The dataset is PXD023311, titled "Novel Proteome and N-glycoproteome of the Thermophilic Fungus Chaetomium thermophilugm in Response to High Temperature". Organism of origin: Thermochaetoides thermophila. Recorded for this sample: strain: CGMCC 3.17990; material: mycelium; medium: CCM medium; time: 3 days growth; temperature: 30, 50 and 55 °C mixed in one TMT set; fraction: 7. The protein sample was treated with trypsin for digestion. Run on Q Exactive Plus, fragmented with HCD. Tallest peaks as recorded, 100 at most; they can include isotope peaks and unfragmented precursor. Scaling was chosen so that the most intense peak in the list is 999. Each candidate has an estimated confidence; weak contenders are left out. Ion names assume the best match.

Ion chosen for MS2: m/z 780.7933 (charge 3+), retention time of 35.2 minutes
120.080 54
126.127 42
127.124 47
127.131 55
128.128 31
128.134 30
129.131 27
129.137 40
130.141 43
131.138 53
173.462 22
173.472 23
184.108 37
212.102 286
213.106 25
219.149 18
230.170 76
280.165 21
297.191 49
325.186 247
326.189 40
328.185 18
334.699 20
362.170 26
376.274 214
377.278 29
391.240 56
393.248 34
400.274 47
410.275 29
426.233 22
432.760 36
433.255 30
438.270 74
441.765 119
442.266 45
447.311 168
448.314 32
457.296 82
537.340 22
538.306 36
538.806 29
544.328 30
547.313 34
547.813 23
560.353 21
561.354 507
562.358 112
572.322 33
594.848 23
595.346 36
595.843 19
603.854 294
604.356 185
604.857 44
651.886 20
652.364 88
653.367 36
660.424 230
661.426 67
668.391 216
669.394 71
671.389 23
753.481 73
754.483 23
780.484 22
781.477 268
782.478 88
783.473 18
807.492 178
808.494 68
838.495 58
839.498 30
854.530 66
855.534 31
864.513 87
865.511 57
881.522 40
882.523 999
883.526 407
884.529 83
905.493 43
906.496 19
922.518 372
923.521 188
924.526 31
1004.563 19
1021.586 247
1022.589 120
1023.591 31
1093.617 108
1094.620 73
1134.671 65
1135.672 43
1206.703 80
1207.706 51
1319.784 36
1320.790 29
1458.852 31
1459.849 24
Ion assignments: [(120.080, "immonium F"), (126.127, "reporter"), (127.124, "reporter"), (127.131, "reporter"), (128.128, "reporter"), (128.134, "reporter"), (129.131, "reporter"), (129.137, "reporter"), (130.141, "reporter"), (131.138, "reporter"), (184.108, "internal PN-CO"), (212.102, "internal PN"), (213.106, "internal PN iso1"), (230.170, "tag ion"), (325.186, "internal PNL"), (326.189, "internal PNL iso1"), (328.185, "internal LVD"), (362.170, "internal VDF"), (376.274, "y1"), (377.278, "y1 iso1"), (400.274, "b2"), (426.233, "internal PNLT"), (438.270, "internal PNLL"), (447.311, "y2"), (448.314, "y2 iso1"), (457.296, "b3"), (537.340, "internal PNLLV"), (544.328, "y3-NH3"), (561.354, "y3"), (562.358, "y3 iso1"), (652.364, "internal PNLLVD"), (653.367, "internal PNLLVD iso1"), (660.424, "y4"), (661.426, "y4 iso1"), (668.391, "b5"), (669.394, "b5 iso1"), (807.492, "y5"), (808.494, "y5 iso1"), (854.530, "a7"), (855.534, "a7 iso1"), (864.513, "b7-H2O"), (865.511, "b7-H2O iso1"), (882.523, "b7"), (883.526, "b7 iso1"), (884.529, "b7 iso2"), (905.493, "y6-NH3"), (906.496, "y6-NH3 iso1"), (922.518, "y6"), (923.521, "y6 iso1"), (924.526, "y6 iso2"), (1004.563, "y7-NH3"), (1021.586, "y7"), (1022.589, "y7 iso1"), (1023.591, "y7 iso2"), (1093.617, "b9"), (1094.620, "b9 iso1"), (1134.671, "y8"), (1135.672, "y8 iso1"), (1206.703, "b10"), (1207.706, "b10 iso1"), (1319.784, "b11"), (1320.790, "b11 iso1"), (1458.852, "y11"), (1459.849, "y11 iso1")]
Potential peptides:
#1 [TMT6plex]-GLGPNLTPNLLVDFVNAK[TMT6plex] | 0.99
Modifications: a TMT 6/10/11-plex tag on the N-terminus and a TMT 6/10/11-plex tag on K18
Monoisotopic mass: 2339.3619 Da
Precursor error: -1.6 ppm
Bonds covered: 13 of 17
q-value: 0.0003
From protein: Dolichyl-diphosphooligosaccharide--protein glycosyltransferase subunit WBP1 (CTHT_0008130, G0RZZ1)
Location: 91-108
Taxon: Chaetomium thermophilum